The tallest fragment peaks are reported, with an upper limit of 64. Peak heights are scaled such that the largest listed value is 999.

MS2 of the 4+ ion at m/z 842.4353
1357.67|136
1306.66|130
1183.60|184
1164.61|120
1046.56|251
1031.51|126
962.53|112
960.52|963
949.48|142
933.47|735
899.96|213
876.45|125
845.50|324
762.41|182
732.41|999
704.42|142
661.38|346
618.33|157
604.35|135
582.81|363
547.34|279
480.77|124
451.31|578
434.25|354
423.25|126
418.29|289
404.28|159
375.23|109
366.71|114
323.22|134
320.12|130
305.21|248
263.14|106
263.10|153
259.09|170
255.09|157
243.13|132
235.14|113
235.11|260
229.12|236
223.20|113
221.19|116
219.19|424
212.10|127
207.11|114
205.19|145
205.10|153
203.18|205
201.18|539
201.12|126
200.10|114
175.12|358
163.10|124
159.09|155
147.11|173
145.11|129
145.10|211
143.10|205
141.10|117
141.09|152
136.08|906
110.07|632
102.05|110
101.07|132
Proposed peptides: {"[iTRAQ8plex]-ELGGAIDFGAAYVLEQASSHIGNSTQATVR": "99%"}
Formula: C139[13C]7H232N41[15N]O49; Explained intensity: 63%; Backbone bonds with an ion: 18 of 29; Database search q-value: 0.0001; From protein: Atlastin-3 (ATL3, Q6DD88); Stretches of unproven order: F8-G9, A10-Y12, L14-A17, S24-A27, T28-V29
Interpreted peaks:
1357.67|136 (y13)
1306.66|130 (none)
1183.60|184 (y11)
1164.61|120 (b9)
1046.56|251 (y10)
1031.51|126 (none)
962.53|112 (none)
960.52|963 (b7)
949.48|142 (y18 2+)
933.47|735 (y9)
899.96|213 (y17 2+)
876.45|125 (y8)
845.50|324 (b6)
762.41|182 (y7)
732.41|999 (b5)
704.42|142 (a5)
661.38|346 (b4)
618.33|157 (none)
604.35|135 (b3)
582.81|363 (none)
547.34|279 (b2)
480.77|124 (none)
451.31|578 (none)
434.25|354 (b1)
423.25|126 (none)
418.29|289 (none)
404.28|159 (none)
375.23|109 (y3)
366.71|114 (none)
323.22|134 (none)
320.12|130 (internal DFG)
305.21|248 (whole tag)
263.14|106 (internal YV)
263.10|153 (internal DF)
259.09|170 (none)
255.09|157 (none)
243.13|132 (internal LE)
235.14|113 (internal YV-CO)
235.11|260 (internal AY)
229.12|236 (internal ID)
223.20|113 (none)
221.19|116 (none)
219.19|424 (none)
212.10|127 (none)
207.11|114 (internal AY-CO)
205.19|145 (none)
205.10|153 (internal FG)
203.18|205 (none)
201.18|539 (none)
201.12|126 (internal TV)
200.10|114 (internal QA)
175.12|358 (y1)
163.10|124 (none)
159.09|155 (none)
147.11|173 (none)
145.11|129 (none)
145.10|211 (none)
143.10|205 (none)
141.10|117 (none)
141.09|152 (none)
136.08|906 (imm. Y)
110.07|632 (imm. H)
102.05|110 (imm. E)
101.07|132 (imm. Q)

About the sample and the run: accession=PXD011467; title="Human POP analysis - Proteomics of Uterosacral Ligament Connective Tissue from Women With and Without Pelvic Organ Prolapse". Source organism: Homo sapiens. The sample: material: uterosacral ligament connective tissue. Cleavage enzyme: trypsin. Measurements were performed with Q Exactive as the instrument.